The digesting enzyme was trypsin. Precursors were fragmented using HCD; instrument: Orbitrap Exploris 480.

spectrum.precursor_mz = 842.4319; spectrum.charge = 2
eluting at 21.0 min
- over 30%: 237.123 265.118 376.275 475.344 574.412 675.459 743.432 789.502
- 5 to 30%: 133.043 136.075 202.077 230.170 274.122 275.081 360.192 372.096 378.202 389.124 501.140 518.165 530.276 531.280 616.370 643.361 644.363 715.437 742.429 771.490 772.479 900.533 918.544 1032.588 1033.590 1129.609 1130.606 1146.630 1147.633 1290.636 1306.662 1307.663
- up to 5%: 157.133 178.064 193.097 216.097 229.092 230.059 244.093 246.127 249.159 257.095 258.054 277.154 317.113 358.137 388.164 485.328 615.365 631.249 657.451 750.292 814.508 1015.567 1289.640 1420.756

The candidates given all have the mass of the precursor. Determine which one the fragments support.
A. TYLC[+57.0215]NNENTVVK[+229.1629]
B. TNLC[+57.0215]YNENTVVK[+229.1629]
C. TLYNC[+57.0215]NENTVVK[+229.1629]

Option A, TYLC[+57.0215]NNENTVVK[+229.1629]. Count of matched b and y ions: 11 for A, 8 for B and 9 for C.

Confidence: almost certain, 99%
Marked peaks: Imm-C(cam) at 133.04, Imm-Y at 136.08, internal-NT at 216.10, internal-NN at 229.09, tag ion at 230.17, a2 at 237.12, internal-NE at 244.09, internal-LC[+57.0215]-CO at 246.13, internal-YL-CO at 249.16, b2 at 265.12, internal-LC[+57.0215] at 274.12, internal-C[+57.0215]N at 275.08, internal-YL at 277.15, internal-NNE at 358.14, b3-H2O at 360.19, y1 at 376.28, b3 at 378.20, internal-LC[+57.0215]N at 388.16, internal-C[+57.0215]NN at 389.12, y2 at 475.34, internal-C[+57.0215]NNE at 518.17, y3 at 574.41, y4-H2O at 657.45, y4 at 675.46, y5-H2O at 771.49, y5-NH3 at 772.48, y5 at 789.50, y6-H2O at 900.53, y6 at 918.54, y7-NH3 at 1015.57, y7 at 1032.59, y7+i at 1033.59, y8-NH3 at 1129.61, y8-NH3+i at 1130.61, y8 at 1146.63, y8+i at 1147.63, y9-NH3 at 1289.64, y9-NH3+i at 1290.64, y9 at 1306.66